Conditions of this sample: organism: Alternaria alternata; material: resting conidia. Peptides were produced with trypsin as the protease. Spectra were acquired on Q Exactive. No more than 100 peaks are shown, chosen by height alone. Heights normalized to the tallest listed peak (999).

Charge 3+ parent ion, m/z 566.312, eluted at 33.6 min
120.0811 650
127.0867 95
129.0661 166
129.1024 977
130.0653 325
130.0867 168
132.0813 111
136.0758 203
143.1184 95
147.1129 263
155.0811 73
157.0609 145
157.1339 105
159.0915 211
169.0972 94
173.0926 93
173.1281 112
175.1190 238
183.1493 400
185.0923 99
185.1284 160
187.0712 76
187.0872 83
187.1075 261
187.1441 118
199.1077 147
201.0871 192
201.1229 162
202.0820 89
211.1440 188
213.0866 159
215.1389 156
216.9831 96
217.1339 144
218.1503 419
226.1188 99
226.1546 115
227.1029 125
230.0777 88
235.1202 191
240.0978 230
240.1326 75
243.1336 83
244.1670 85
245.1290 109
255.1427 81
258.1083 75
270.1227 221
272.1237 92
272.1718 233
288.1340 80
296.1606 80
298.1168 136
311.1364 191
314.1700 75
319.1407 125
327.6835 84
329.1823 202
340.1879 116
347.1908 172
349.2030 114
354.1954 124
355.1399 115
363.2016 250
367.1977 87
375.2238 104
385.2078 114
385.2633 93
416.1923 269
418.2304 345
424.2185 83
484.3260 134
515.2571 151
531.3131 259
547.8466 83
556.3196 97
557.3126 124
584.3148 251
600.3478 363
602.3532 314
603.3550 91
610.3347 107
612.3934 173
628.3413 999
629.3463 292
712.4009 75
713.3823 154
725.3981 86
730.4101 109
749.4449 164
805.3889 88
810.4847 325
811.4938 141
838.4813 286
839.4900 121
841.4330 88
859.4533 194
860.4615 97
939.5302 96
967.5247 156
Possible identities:
* IDRATAPIEQALAEAK	0.99
Bonds covered: 11 of 15
Order not shown by the fragments: I1-T5
What each peak is:
* 147.1129 = y(1)
* 218.1503 = y(2)
* 347.1908 = y(3)
* 418.2304 = y(4)
* 531.3131 = y(5)
* 602.3532 = y(6)
* 730.4101 = y(7)
* 859.4533 = y(8)
* 557.3126 = b(5)
* 628.3413 = b(6)
* 725.3981 = b(7)
* 363.2016 = b(7)++
* 838.4813 = b(8)
* 967.5247 = b(9)
* 129.1024 = y(1)-H2O
* 130.0867 = y(1)-NH3
* 329.1823 = y(3)-H2O
* 712.4009 = y(7)-H2O
* 713.3823 = y(7)-NH3
* 841.4330 = y(8)-H2O
* 610.3347 = b(6)-H2O
* 354.1954 = b(7)-H2O++
* 201.1229 = a(2)
* 600.3478 = a(6)
* 810.4847 = a(8)
* 939.5302 = a(9)
* 272.1237 = internal AEA
* 296.1606 = internal LAE-H2O
* 314.1700 = internal LAE
* 340.1879 = internal PIE
* 385.2078 = internal ALAE
* 603.3550 = y(6) isotope
* 629.3463 = b(6) isotope
* 811.4938 = a(8) isotope
* 839.4900 = b(8) isotope
* 860.4615 = y(8) isotope